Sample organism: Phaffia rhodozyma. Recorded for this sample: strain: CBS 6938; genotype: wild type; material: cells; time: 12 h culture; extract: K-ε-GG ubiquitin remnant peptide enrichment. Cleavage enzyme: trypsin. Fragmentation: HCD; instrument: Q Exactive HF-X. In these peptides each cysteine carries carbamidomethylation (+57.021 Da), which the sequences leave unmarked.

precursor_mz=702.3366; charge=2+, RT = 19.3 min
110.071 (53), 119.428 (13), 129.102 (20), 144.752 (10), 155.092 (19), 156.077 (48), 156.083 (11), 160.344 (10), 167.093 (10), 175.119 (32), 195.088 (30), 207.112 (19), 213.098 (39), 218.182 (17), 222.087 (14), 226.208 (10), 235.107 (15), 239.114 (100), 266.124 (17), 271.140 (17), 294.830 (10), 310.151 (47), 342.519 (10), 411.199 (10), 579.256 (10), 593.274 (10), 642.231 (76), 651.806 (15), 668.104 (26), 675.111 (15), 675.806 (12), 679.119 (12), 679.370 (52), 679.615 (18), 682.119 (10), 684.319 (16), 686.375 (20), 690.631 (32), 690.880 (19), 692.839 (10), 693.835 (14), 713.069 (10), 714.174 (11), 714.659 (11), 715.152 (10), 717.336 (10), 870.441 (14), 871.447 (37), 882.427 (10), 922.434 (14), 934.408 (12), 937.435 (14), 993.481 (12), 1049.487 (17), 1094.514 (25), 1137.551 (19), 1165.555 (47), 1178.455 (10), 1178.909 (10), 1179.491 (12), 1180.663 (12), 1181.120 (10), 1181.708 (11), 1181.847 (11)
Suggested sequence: THATASELSGHVGH, 0.99
Formula: C58H90N20O21
Calculated monoisotopic mass: 1402.6589 Da
Backbone bonds with an ion: 8 of 13
Measured neutral mass: 1402.659 Da
Peptide ends: one end was not made by the enzyme
Fragment matches: y1 (156.077), y2 (213.098), y6 (593.274), y9 (922.434), y10 (993.481), y11 (1094.514), y12 (1165.555), y13^2+ (651.806), b2 (239.114), b3 (310.151), b4 (411.199), y2-H2O (195.088), b10-H2O (937.435), imm H (110.071)